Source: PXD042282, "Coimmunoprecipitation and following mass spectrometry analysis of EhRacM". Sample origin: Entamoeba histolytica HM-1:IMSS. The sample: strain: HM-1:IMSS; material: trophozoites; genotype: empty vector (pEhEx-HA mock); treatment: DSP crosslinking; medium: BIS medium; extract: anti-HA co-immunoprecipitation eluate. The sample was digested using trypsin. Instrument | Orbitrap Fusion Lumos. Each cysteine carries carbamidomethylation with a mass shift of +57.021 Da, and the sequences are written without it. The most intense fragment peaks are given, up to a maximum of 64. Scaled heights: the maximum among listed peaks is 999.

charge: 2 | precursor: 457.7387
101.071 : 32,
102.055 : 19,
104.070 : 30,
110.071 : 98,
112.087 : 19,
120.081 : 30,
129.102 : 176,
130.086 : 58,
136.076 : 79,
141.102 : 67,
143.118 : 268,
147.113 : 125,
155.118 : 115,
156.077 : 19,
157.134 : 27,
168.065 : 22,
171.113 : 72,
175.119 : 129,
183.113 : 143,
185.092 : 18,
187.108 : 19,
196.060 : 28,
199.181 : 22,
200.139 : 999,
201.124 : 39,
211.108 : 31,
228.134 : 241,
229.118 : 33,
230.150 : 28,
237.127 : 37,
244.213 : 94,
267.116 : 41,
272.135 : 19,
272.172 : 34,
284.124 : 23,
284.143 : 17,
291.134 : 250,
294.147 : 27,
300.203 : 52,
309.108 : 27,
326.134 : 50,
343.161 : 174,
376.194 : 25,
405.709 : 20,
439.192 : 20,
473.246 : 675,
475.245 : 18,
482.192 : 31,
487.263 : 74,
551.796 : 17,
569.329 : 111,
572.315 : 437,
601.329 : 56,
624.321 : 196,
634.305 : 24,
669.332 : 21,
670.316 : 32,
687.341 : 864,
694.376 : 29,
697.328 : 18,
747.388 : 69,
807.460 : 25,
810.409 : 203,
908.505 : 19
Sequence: NIDVPSNR [99%]
Error: +1.2 ppm
Explained intensity: 56%
Bond coverage: 5 of 7
Protein match: PIWI, putative (EHI_125650, C4LVV2)
Residues: 388-395
Organism: Entamoeba histolytica
Measured neutral mass: 913.463 Da
Annotated peaks: 200.139 is a2, 687.341 is y6, 473.246 is y4, 572.315 is y5, 228.134 is b2, 343.161 is b3, 175.119 is y1, 326.134 is b3-NH3, 201.124 is int. ID-CO, 237.127 is y4²⁺, 229.118 is int. ID, 670.316 is y6-NH3, 211.108 is b2-NH3, 376.194 is y3, 669.332 is y6-H2O, 272.135 is y2-NH3, 112.087 is R-NH3 immonium, 185.092 is int. PS